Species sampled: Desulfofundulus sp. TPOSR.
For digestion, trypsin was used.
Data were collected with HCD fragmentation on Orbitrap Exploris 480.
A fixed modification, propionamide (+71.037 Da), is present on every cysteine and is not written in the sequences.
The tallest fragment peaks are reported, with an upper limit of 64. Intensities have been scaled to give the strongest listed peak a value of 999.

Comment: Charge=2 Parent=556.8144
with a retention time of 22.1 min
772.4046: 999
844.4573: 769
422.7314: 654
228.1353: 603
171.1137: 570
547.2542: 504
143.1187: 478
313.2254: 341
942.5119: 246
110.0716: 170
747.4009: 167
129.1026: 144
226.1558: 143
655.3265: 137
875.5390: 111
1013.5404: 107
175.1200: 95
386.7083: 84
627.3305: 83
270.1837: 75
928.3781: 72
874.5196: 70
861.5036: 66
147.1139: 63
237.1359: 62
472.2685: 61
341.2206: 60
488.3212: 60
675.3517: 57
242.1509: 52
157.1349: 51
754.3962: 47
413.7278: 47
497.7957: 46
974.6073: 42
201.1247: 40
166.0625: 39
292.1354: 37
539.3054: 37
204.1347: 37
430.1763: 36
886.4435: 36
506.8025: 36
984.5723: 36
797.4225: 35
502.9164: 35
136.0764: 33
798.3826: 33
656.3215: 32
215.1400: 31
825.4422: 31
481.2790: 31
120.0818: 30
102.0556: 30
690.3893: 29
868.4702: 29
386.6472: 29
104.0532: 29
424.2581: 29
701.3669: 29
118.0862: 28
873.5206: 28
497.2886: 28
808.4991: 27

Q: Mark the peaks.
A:
118.0862 y1+
292.1354 y2+
547.2542 y5+
675.3517 y6+
772.4046 y7+
386.7083 y7++
942.5119 y9+
1013.5404 y10+
171.1137 b2+
228.1353 b3+
341.2206 b4+
754.3962 y7-H2O+
868.4702 y8-NH3+
143.1187 a2+
313.2254 a4+
226.1558 internal PK
242.1509 internal AGL
424.2581 internal PKPT
430.1763 internal PTGC
481.2790 internal PKPTG
655.3265 internal PKPTGC

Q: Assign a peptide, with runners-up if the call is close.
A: VAGLPKPTGCV
Confidence: 0.99

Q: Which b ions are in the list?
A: b2, b3 and b4.